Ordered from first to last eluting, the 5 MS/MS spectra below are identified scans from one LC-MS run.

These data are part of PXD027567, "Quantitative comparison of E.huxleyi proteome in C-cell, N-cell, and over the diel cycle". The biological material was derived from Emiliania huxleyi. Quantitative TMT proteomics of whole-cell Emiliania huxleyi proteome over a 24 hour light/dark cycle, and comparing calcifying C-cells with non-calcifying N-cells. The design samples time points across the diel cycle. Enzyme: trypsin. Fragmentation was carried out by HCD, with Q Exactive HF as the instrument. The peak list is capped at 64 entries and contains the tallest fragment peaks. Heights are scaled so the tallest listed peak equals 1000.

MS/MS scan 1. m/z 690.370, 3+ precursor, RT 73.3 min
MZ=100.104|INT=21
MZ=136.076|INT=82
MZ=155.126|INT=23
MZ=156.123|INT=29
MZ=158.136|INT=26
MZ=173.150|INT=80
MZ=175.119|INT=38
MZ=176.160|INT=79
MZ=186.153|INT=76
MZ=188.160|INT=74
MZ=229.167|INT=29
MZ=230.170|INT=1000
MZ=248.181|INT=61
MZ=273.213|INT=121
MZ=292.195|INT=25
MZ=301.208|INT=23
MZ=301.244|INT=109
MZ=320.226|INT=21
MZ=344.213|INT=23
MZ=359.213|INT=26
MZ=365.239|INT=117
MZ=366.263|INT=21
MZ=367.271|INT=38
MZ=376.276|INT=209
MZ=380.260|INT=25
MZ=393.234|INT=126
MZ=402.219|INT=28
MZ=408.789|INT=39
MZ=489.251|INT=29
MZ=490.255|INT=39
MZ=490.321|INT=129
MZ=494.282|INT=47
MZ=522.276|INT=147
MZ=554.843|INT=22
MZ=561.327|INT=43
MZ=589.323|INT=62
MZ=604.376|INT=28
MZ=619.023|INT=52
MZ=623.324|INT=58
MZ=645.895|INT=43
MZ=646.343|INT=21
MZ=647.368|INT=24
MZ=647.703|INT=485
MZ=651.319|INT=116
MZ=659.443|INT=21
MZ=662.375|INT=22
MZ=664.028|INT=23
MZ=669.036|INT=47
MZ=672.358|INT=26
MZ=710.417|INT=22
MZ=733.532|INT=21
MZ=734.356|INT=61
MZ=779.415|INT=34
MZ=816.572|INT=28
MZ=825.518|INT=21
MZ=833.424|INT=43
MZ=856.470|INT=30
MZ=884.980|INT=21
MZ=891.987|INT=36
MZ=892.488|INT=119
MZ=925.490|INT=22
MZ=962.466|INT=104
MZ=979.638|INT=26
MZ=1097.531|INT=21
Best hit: (+229.16)-YEEM(+15.99)VEYM(+15.99)K(+229.16)K(+229.16)
Confidence: near certain
Alternative assignments: -
Fragment ions:
MZ=100.104|INT=21 none
MZ=136.076|INT=82 Imm-Y
MZ=155.126|INT=23 none
MZ=156.123|INT=29 none
MZ=158.136|INT=26 none
MZ=173.150|INT=80 none
MZ=175.119|INT=38 none
MZ=176.160|INT=79 none
MZ=186.153|INT=76 none
MZ=188.160|INT=74 none
MZ=229.167|INT=29 none
MZ=230.170|INT=1000 whole tag
MZ=248.181|INT=61 none
MZ=273.213|INT=121 none
MZ=292.195|INT=25 none
MZ=301.208|INT=23 none
MZ=301.244|INT=109 none
MZ=320.226|INT=21 none
MZ=344.213|INT=23 none
MZ=359.213|INT=26 none
MZ=365.239|INT=117 a1+
MZ=366.263|INT=21 none
MZ=367.271|INT=38 y2++
MZ=376.276|INT=209 y1+
MZ=380.260|INT=25 none
MZ=393.234|INT=126 b1+
MZ=402.219|INT=28 none
MZ=408.789|INT=39 none
MZ=489.251|INT=29 none
MZ=490.255|INT=39 none
MZ=490.321|INT=129 none
MZ=494.282|INT=47 a2+
MZ=522.276|INT=147 b2+
MZ=554.843|INT=22 none
MZ=561.327|INT=43 none
MZ=589.323|INT=62 none
MZ=604.376|INT=28 none
MZ=619.023|INT=52 none
MZ=623.324|INT=58 a3+
MZ=645.895|INT=43 none
MZ=646.343|INT=21 none
MZ=647.368|INT=24 none
MZ=647.703|INT=485 none
MZ=651.319|INT=116 b3+
MZ=659.443|INT=21 none
MZ=662.375|INT=22 none
MZ=664.028|INT=23 none
MZ=669.036|INT=47 precursor-CH4SO+++
MZ=672.358|INT=26 none
MZ=710.417|INT=22 none
MZ=733.532|INT=21 y2+
MZ=734.356|INT=61 b4-CH4SO+
MZ=779.415|INT=34 none
MZ=816.572|INT=28 y3-CH4SO+
MZ=825.518|INT=21 none
MZ=833.424|INT=43 b5-CH4SO+
MZ=856.470|INT=30 none
MZ=884.980|INT=21 none
MZ=891.987|INT=36 none
MZ=892.488|INT=119 none
MZ=925.490|INT=22 none
MZ=962.466|INT=104 b6-CH4SO+
MZ=979.638|INT=26 y4-CH4SO+
MZ=1097.531|INT=21 none

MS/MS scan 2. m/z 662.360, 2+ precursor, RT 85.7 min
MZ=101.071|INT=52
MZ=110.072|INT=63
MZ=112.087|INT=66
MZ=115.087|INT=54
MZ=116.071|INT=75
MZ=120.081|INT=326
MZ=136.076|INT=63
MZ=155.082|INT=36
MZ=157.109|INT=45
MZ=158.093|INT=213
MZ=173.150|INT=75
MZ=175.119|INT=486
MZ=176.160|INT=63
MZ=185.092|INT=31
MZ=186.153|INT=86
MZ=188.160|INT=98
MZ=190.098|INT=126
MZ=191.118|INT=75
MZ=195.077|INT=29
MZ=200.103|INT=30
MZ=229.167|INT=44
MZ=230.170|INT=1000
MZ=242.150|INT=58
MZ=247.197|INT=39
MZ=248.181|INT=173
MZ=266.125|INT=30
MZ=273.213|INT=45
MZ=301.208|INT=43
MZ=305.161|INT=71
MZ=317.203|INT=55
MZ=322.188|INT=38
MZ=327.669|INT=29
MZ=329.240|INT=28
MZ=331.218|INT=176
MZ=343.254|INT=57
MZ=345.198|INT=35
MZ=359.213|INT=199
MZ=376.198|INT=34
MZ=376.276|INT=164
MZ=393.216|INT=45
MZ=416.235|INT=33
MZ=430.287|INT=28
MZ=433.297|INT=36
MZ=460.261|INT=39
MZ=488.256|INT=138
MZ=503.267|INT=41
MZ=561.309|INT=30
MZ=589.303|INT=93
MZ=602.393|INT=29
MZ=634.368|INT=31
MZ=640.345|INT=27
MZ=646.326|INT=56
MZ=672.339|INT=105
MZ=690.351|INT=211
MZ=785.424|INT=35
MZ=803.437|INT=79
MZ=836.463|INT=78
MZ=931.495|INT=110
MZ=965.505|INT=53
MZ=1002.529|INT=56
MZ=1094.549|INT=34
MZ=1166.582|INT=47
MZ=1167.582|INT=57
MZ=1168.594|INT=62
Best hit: (+229.16)-EETTLQAFR
Confidence: near certain
Alternative assignments: -
Fragment ions:
MZ=101.071|INT=52 Imm-Q
MZ=110.072|INT=63 none
MZ=112.087|INT=66 Imm-R-NH3
MZ=115.087|INT=54 none
MZ=116.071|INT=75 none
MZ=120.081|INT=326 Imm-F
MZ=136.076|INT=63 none
MZ=155.082|INT=36 none
MZ=157.109|INT=45 y1-H2O+
MZ=158.093|INT=213 y1-NH3+
MZ=173.150|INT=75 none
MZ=175.119|INT=486 y1+
MZ=176.160|INT=63 none
MZ=185.092|INT=31 none
MZ=186.153|INT=86 none
MZ=188.160|INT=98 none
MZ=190.098|INT=126 none
MZ=191.118|INT=75 none
MZ=195.077|INT=29 none
MZ=200.103|INT=30 internal QA
MZ=229.167|INT=44 none
MZ=230.170|INT=1000 whole tag
MZ=242.150|INT=58 internal LQ
MZ=247.197|INT=39 none
MZ=248.181|INT=173 none
MZ=266.125|INT=30 none
MZ=273.213|INT=45 none
MZ=301.208|INT=43 none
MZ=305.161|INT=71 y2-NH3+
MZ=317.203|INT=55 none
MZ=322.188|INT=38 y2+
MZ=327.669|INT=29 none
MZ=329.240|INT=28 none
MZ=331.218|INT=176 a1+
MZ=343.254|INT=57 none
MZ=345.198|INT=35 none
MZ=359.213|INT=199 b1+
MZ=376.198|INT=34 y3-NH3+
MZ=376.276|INT=164 none
MZ=393.216|INT=45 none
MZ=416.235|INT=33 none
MZ=430.287|INT=28 none
MZ=433.297|INT=36 none
MZ=460.261|INT=39 a2+
MZ=488.256|INT=138 b2+
MZ=503.267|INT=41 none
MZ=561.309|INT=30 a3+
MZ=589.303|INT=93 b3+
MZ=602.393|INT=29 none
MZ=634.368|INT=31 y5+
MZ=640.345|INT=27 none
MZ=646.326|INT=56 none
MZ=672.339|INT=105 b4-H2O+
MZ=690.351|INT=211 b4+
MZ=785.424|INT=35 b5-H2O+
MZ=803.437|INT=79 b5+
MZ=836.463|INT=78 y7+
MZ=931.495|INT=110 b6+
MZ=965.505|INT=53 y8+
MZ=1002.529|INT=56 b7+
MZ=1094.549|INT=34 none
MZ=1166.582|INT=47 none
MZ=1167.582|INT=57 none
MZ=1168.594|INT=62 none

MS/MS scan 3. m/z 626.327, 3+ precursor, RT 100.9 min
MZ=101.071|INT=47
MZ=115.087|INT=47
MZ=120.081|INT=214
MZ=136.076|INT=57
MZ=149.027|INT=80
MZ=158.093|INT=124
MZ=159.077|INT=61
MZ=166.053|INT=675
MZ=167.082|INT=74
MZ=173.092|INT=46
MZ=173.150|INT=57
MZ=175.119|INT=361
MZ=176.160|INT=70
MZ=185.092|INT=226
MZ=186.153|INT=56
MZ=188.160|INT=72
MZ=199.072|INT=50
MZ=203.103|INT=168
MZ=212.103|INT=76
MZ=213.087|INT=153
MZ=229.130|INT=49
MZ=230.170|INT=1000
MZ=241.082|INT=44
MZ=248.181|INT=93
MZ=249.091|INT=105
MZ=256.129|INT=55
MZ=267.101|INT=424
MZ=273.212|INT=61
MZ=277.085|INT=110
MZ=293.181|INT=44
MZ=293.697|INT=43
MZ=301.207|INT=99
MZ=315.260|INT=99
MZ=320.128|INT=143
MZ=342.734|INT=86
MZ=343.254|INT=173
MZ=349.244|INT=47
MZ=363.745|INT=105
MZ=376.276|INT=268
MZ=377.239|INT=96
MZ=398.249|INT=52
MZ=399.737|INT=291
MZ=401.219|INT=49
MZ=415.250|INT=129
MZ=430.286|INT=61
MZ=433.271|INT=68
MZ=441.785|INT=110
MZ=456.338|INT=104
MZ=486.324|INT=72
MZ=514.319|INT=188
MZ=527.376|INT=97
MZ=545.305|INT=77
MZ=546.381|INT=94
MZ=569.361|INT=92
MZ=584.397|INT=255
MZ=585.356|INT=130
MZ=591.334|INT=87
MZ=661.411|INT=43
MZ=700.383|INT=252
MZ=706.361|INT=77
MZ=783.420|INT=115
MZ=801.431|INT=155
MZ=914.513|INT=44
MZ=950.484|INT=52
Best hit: (+229.16)-ILAGM(+15.99)QEATGDVEAAR
Confidence: very likely
Alternative assignments: -
Fragment ions:
MZ=101.071|INT=47 Imm-Q
MZ=115.087|INT=47 none
MZ=120.081|INT=214 none
MZ=136.076|INT=57 none
MZ=149.027|INT=80 none
MZ=158.093|INT=124 y1-NH3+
MZ=159.077|INT=61 none
MZ=166.053|INT=675 none
MZ=167.082|INT=74 none
MZ=173.092|INT=46 none
MZ=173.150|INT=57 none
MZ=175.119|INT=361 y1+
MZ=176.160|INT=70 none
MZ=185.092|INT=226 none
MZ=186.153|INT=56 none
MZ=188.160|INT=72 none
MZ=199.072|INT=50 none
MZ=203.103|INT=168 none
MZ=212.103|INT=76 none
MZ=213.087|INT=153 none
MZ=229.130|INT=49 y2-NH3+
MZ=230.170|INT=1000 whole tag
MZ=241.082|INT=44 none
MZ=248.181|INT=93 none
MZ=249.091|INT=105 none
MZ=256.129|INT=55 none
MZ=267.101|INT=424 none
MZ=273.212|INT=61 none
MZ=277.085|INT=110 none
MZ=293.181|INT=44 none
MZ=293.697|INT=43 none
MZ=301.207|INT=99 none
MZ=315.260|INT=99 a1+
MZ=320.128|INT=143 none
MZ=342.734|INT=86 none
MZ=343.254|INT=173 b1+
MZ=349.244|INT=47 none
MZ=363.745|INT=105 none
MZ=376.276|INT=268 none
MZ=377.239|INT=96 none
MZ=398.249|INT=52 none
MZ=399.737|INT=291 none
MZ=401.219|INT=49 none
MZ=415.250|INT=129 none
MZ=430.286|INT=61 none
MZ=433.271|INT=68 none
MZ=441.785|INT=110 none
MZ=456.338|INT=104 b2+
MZ=486.324|INT=72 none
MZ=514.319|INT=188 none
MZ=527.376|INT=97 b3+
MZ=545.305|INT=77 y5+
MZ=546.381|INT=94 none
MZ=569.361|INT=92 none
MZ=584.397|INT=255 b4+
MZ=585.356|INT=130 none
MZ=591.334|INT=87 none
MZ=661.411|INT=43 none
MZ=700.383|INT=252 none
MZ=706.361|INT=77 none
MZ=783.420|INT=115 none
MZ=801.431|INT=155 none
MZ=914.513|INT=44 none
MZ=950.484|INT=52 none

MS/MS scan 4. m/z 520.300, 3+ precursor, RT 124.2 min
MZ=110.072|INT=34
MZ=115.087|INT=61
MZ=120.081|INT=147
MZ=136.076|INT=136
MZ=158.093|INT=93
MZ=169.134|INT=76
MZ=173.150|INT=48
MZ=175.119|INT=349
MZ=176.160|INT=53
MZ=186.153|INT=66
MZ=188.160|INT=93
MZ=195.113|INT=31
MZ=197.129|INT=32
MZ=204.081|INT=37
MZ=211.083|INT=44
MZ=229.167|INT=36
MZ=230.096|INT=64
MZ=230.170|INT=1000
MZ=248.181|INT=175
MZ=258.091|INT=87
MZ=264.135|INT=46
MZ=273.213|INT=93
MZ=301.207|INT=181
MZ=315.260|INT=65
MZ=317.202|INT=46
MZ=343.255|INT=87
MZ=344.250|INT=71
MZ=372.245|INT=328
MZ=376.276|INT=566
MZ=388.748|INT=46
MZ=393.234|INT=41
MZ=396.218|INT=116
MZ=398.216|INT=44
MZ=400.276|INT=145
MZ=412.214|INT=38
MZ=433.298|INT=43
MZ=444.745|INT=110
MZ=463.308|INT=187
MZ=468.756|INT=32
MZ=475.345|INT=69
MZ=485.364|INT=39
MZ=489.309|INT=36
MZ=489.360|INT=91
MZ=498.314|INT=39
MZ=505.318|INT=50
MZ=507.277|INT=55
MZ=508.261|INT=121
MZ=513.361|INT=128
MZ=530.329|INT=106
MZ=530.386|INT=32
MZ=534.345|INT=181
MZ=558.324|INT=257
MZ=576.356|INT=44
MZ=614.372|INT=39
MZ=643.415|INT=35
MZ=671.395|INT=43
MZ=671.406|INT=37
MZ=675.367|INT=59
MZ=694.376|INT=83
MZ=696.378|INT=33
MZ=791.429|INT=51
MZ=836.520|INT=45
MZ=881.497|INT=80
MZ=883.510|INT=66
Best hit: (+229.16)-AAWIPPC(+57.02)ASK(+229.16)
Confidence: near certain
Alternative assignments: -
Fragment ions:
MZ=110.072|INT=34 none
MZ=115.087|INT=61 none
MZ=120.081|INT=147 none
MZ=136.076|INT=136 none
MZ=158.093|INT=93 none
MZ=169.134|INT=76 none
MZ=173.150|INT=48 none
MZ=175.119|INT=349 none
MZ=176.160|INT=53 none
MZ=186.153|INT=66 none
MZ=188.160|INT=93 none
MZ=195.113|INT=31 none
MZ=197.129|INT=32 none
MZ=204.081|INT=37 none
MZ=211.083|INT=44 none
MZ=229.167|INT=36 none
MZ=230.096|INT=64 none
MZ=230.170|INT=1000 whole tag
MZ=248.181|INT=175 none
MZ=258.091|INT=87 none
MZ=264.135|INT=46 none
MZ=273.213|INT=93 a1+
MZ=301.207|INT=181 b1+
MZ=315.260|INT=65 none
MZ=317.202|INT=46 none
MZ=343.255|INT=87 none
MZ=344.250|INT=71 a2+
MZ=372.245|INT=328 b2+
MZ=376.276|INT=566 y1+
MZ=388.748|INT=46 none
MZ=393.234|INT=41 none
MZ=396.218|INT=116 y5++
MZ=398.216|INT=44 none
MZ=400.276|INT=145 none
MZ=412.214|INT=38 none
MZ=433.298|INT=43 none
MZ=444.745|INT=110 y6++
MZ=463.308|INT=187 y2+
MZ=468.756|INT=32 none
MZ=475.345|INT=69 none
MZ=485.364|INT=39 none
MZ=489.309|INT=36 none
MZ=489.360|INT=91 none
MZ=498.314|INT=39 none
MZ=505.318|INT=50 none
MZ=507.277|INT=55 none
MZ=508.261|INT=121 none
MZ=513.361|INT=128 none
MZ=530.329|INT=106 a3+
MZ=530.386|INT=32 none
MZ=534.345|INT=181 y3+
MZ=558.324|INT=257 b3+
MZ=576.356|INT=44 none
MZ=614.372|INT=39 none
MZ=643.415|INT=35 a4+
MZ=671.395|INT=43 none
MZ=671.406|INT=37 b4+
MZ=675.367|INT=59 none
MZ=694.376|INT=83 y4+
MZ=696.378|INT=33 none
MZ=791.429|INT=51 y5+
MZ=836.520|INT=45 none
MZ=881.497|INT=80 none
MZ=883.510|INT=66 none

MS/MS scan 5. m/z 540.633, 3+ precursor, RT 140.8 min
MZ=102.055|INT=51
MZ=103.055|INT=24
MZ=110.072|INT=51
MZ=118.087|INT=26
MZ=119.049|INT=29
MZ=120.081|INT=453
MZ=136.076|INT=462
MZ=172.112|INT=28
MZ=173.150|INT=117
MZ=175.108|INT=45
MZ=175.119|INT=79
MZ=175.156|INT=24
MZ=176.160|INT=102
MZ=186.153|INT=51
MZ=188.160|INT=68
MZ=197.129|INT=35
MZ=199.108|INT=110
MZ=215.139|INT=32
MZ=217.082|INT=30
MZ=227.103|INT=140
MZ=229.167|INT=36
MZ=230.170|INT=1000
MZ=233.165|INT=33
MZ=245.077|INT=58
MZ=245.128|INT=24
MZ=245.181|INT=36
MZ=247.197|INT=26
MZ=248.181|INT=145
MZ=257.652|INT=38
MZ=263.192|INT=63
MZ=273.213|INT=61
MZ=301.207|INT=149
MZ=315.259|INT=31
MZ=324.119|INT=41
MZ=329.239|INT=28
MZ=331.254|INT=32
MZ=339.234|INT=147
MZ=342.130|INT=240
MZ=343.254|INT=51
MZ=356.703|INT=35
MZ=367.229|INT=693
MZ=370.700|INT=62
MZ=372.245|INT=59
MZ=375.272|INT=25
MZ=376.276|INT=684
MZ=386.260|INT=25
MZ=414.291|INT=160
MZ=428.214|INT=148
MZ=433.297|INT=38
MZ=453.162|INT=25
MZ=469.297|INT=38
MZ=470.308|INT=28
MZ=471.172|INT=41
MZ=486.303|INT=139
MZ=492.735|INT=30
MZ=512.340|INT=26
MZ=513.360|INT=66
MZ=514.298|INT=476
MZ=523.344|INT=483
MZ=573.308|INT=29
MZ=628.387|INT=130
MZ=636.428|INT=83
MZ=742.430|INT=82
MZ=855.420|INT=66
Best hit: (+229.16)-HFPEDELFK(+229.16)
Confidence: near certain
Alternative assignments: -
Fragment ions:
MZ=102.055|INT=51 Imm-E
MZ=103.055|INT=24 none
MZ=110.072|INT=51 Imm-H
MZ=118.087|INT=26 none
MZ=119.049|INT=29 none
MZ=120.081|INT=453 Imm-F
MZ=136.076|INT=462 none
MZ=172.112|INT=28 none
MZ=173.150|INT=117 none
MZ=175.108|INT=45 none
MZ=175.119|INT=79 none
MZ=175.156|INT=24 none
MZ=176.160|INT=102 none
MZ=186.153|INT=51 none
MZ=188.160|INT=68 none
MZ=197.129|INT=35 none
MZ=199.108|INT=110 internal PE-CO
MZ=215.139|INT=32 none
MZ=217.082|INT=30 internal ED-CO
MZ=227.103|INT=140 internal PE
MZ=229.167|INT=36 none
MZ=230.170|INT=1000 whole tag
MZ=233.165|INT=33 none
MZ=245.077|INT=58 internal ED
MZ=245.128|INT=24 internal FP
MZ=245.181|INT=36 none
MZ=247.197|INT=26 none
MZ=248.181|INT=145 none
MZ=257.652|INT=38 b2++
MZ=263.192|INT=63 none
MZ=273.213|INT=61 none
MZ=301.207|INT=149 none
MZ=315.259|INT=31 none
MZ=324.119|INT=41 internal PED-H2O
MZ=329.239|INT=28 none
MZ=331.254|INT=32 none
MZ=339.234|INT=147 a1+
MZ=342.130|INT=240 internal PED
MZ=343.254|INT=51 none
MZ=356.703|INT=35 none
MZ=367.229|INT=693 b1+
MZ=370.700|INT=62 b4++
MZ=372.245|INT=59 none
MZ=375.272|INT=25 none
MZ=376.276|INT=684 y1+
MZ=386.260|INT=25 none
MZ=414.291|INT=160 none
MZ=428.214|INT=148 b5++
MZ=433.297|INT=38 none
MZ=453.162|INT=25 none
MZ=469.297|INT=38 none
MZ=470.308|INT=28 none
MZ=471.172|INT=41 internal PEDE
MZ=486.303|INT=139 a2+
MZ=492.735|INT=30 b6++
MZ=512.340|INT=26 none
MZ=513.360|INT=66 none
MZ=514.298|INT=476 b2+
MZ=523.344|INT=483 y2+
MZ=573.308|INT=29 none
MZ=628.387|INT=130 none
MZ=636.428|INT=83 y3+
MZ=742.430|INT=82 none
MZ=855.420|INT=66 b5+